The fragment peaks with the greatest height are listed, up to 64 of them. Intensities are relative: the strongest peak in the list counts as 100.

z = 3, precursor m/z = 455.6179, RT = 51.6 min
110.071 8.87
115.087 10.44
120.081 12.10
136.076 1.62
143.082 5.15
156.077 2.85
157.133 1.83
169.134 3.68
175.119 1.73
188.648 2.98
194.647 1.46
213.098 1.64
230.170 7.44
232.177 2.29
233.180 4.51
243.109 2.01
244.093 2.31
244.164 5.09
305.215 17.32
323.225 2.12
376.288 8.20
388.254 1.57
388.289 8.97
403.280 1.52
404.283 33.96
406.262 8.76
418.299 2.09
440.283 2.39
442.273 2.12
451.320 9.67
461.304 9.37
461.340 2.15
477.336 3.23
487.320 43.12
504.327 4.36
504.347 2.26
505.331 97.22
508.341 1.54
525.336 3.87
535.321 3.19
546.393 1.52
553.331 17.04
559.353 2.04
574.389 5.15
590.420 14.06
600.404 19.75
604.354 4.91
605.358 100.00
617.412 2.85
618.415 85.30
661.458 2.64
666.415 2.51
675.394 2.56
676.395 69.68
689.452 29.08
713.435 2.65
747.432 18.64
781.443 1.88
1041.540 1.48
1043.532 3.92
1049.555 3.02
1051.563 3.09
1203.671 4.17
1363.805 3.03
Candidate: [TMTpro]-VTLAAN[Ammonia-loss]GK[TMTpro] (prob. 0.75)
Precursor neutral mass: 1363.832 Da
Fragment assignments:
| m/z | ion |
|---|---|
| 451.320 | y1 |
| 508.341 | y2 |
| 605.358 | y3 |
| 676.395 | y4 |
| 747.432 | y5 |
| 404.283 | b1 |
| 505.331 | b2 |
| 618.415 | b3 |
| 689.452 | b4 |
| 487.320 | b2-18 |
| 600.404 | b3-18 |
| 376.288 | a1 |
| 477.336 | a2 |
| 590.420 | a3 |
| 661.458 | a4 |
| 115.087 | int. AA-28 |
| 143.082 | int. AA |
| 305.215 | cleaved tag |

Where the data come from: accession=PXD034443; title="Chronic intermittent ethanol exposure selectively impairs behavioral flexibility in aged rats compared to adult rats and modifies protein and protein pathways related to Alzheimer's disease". The sample was obtained from Rattus norvegicus. The peptides result from digestion with trypsin. Note that the instrument was Q Exactive HF.